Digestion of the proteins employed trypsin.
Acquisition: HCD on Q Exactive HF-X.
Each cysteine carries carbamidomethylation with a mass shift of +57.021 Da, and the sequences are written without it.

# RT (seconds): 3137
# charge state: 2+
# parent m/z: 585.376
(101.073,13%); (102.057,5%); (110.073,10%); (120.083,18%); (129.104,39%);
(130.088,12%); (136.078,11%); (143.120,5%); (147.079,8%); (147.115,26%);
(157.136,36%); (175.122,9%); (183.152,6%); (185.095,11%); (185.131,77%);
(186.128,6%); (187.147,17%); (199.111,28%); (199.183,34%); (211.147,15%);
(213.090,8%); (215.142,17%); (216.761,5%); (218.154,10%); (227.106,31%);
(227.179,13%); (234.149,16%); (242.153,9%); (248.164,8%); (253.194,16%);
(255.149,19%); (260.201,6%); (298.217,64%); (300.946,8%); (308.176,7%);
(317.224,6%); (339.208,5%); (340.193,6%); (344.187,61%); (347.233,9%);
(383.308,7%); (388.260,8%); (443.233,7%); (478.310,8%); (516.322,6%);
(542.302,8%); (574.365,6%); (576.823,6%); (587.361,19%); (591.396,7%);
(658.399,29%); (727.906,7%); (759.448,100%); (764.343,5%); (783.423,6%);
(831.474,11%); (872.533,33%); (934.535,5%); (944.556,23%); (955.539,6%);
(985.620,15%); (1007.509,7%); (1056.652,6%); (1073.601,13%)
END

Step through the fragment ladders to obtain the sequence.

The uncharged mass of the precursor at m/z 585.376 (2+) is 1168.737 Da.

y ions in order from the C-terminus, measured from water plus a proton (19.018):
y1 147.115: +128.097 = K
y2 218.154: +71.039 = A
y3 317.224: +99.070 = V
y4 388.260: +71.036 = A
y5 516.322: +128.062 = Q
y6 587.361: +71.039 = A
y7 658.399: +71.038 = A
y8 759.448: +101.049 = T
y9 872.533: +113.085 = L/I
y10 985.620: +113.087 = L/I
y11 1056.652: +71.032 = A
Last y ion to MH+: 113.09 = L/I

Start at 1.007 (a proton) and follow the b series from the N-terminus:
b2 185.131: +184.124 = a gap that could be A + L/I
b3 298.217: +113.086 = L/I

Matched peptide: LALITAAQAVAK. Calculated mass: 1168.718 Da. Telling L from I takes more than these masses.

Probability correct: 99%
Ions assigned: y(1)+ (147.12), y(2)+ (218.15), y(3)+ (317.22), y(4)+ (388.26), y(5)+ (516.32), y(6)+ (587.36), y(7)+ (658.40), y(8)+ (759.45), y(9)+ (872.53), y(10)+ (985.62), y(11)+ (1056.65), b(2)+ (185.13), b(3)+ (298.22), y(1)-H2O+ (129.10), y(1)-NH3+ (130.09), a(2)+ (157.14), internal IT-CO (187.15), internal LI-CO (199.18), internal IT (215.14), internal LI (227.18), internal AVA (242.15), Imm-Q (101.07)